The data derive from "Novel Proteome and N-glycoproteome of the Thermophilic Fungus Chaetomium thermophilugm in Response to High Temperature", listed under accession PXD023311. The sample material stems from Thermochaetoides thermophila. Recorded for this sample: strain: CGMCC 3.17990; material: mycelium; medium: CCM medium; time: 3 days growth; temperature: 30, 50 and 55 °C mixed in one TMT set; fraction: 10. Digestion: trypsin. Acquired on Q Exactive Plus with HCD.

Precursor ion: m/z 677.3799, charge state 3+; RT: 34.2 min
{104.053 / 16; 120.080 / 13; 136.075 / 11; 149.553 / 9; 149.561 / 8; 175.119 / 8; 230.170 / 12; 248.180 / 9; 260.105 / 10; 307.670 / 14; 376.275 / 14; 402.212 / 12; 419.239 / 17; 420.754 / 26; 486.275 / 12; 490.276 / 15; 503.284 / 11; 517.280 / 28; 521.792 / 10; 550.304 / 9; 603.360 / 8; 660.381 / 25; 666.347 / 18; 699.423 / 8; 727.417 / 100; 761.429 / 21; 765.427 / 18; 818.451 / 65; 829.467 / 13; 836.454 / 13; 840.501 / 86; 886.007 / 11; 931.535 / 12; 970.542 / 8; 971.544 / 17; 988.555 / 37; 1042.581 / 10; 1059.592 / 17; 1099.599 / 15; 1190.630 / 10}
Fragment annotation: 175.119 y1 +R, 419.239 y3 +PF, 490.276 y4 +A, 603.360 y5 +L, 660.381 y6 +G, 761.429 y7 +T, 818.451 y8 +G, 931.535 y9 +L, 988.555 y10 +G, 1059.592 y11 +A, 1190.630 y12 +M, 517.280 b3 +(tmt)-DTA, 727.417 b5 +PL, 840.501 b6 +I, 971.544 b7 +M, 1042.581 b8 +A, 1099.599 b9 +G, 402.212 y3-17, 970.542 y10-18, 521.792 y11-17^2+, 699.423 a5, 260.105 int MAG, 104.053 M immonium, 120.080 F immonium, 230.170 cleaved tag
Match: (tmt)-DTAPLIMAGLGTGLAPFR
Reliability: confident
Mass error: -2.7 ppm
Matched intensity: 75%
Bond coverage: 13 of 17
Source protein: Sulfite reductase [NADPH] flavoprotein component-like protein (CTHT_0043350, G0S8T8)
Species: Chaetomium thermophilum
Measured neutral mass: 2029.118 Da
Order not shown by the fragments: D1-A3, P4-L5, P16-F17